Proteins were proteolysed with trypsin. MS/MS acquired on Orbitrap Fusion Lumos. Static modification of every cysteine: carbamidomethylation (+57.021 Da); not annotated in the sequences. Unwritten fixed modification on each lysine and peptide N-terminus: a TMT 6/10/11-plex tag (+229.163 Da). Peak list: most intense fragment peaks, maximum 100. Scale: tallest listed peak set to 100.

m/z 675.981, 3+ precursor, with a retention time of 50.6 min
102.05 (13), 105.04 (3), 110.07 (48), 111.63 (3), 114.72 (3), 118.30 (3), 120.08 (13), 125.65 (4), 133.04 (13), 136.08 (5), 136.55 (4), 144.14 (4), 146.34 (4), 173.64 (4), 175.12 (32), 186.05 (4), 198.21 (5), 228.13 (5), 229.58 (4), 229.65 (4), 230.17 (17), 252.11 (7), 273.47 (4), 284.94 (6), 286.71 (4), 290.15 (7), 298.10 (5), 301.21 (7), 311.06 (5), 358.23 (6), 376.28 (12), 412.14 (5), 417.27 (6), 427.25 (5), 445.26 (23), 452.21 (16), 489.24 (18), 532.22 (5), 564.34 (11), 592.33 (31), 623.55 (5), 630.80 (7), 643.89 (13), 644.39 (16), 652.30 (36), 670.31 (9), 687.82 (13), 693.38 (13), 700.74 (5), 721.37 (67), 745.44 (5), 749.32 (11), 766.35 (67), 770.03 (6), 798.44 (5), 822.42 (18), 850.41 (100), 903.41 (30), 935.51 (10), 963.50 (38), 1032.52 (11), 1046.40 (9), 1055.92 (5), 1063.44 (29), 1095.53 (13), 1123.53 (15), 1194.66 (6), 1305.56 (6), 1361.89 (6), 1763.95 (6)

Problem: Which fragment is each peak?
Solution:
* 102.05 = immonium E
* 110.07 = immonium H
* 120.08 = immonium F
* 133.04 = immonium C(cam)
* 136.08 = immonium Y
* 175.12 = y1
* 230.17 = intact tag
* 252.11 = HN internal
* 290.15 = y2
* 298.10 = CH internal
* 358.23 = b2
* 412.14 = CHN internal
* 417.27 = a3
* 427.25 = b3-H2O
* 445.26 = b3
* 452.21 = y7 2+
* 489.24 = y4
* 532.22 = y8 2+
* 564.34 = a4
* 592.33 = b4
* 630.80 = b9 2+
* 652.30 = y5
* 670.31 = prec-NH3 3+
* 687.82 = b10 2+
* 693.38 = a5
* 721.37 = b5
* 749.32 = y6-NH3
* 766.35 = y6
* 822.42 = a6
* 850.41 = b6
* 903.41 = y7
* 935.51 = a7
* 963.50 = b7
* 1046.40 = y8-NH3
* 1063.44 = y8
* 1095.53 = a8
* 1123.53 = b8
* 1305.56 = y10

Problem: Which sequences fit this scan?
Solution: GASFEELCHNYAQDR
Probability correct: 0.99

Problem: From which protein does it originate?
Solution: Myosin XVIIIA (MYO18A, A0ABI8AK07), residues 760 to 774.

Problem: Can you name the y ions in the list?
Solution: y1, y2, y4, y5, y6, y7, y8 and y10.

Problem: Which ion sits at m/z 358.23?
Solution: The peak at m/z 358.23 is the ion b2, which here means the first 2 residues (GA), charge 1+.

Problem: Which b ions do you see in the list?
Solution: b2, b3, b4, b5, b6, b7, b8, b9 and b10.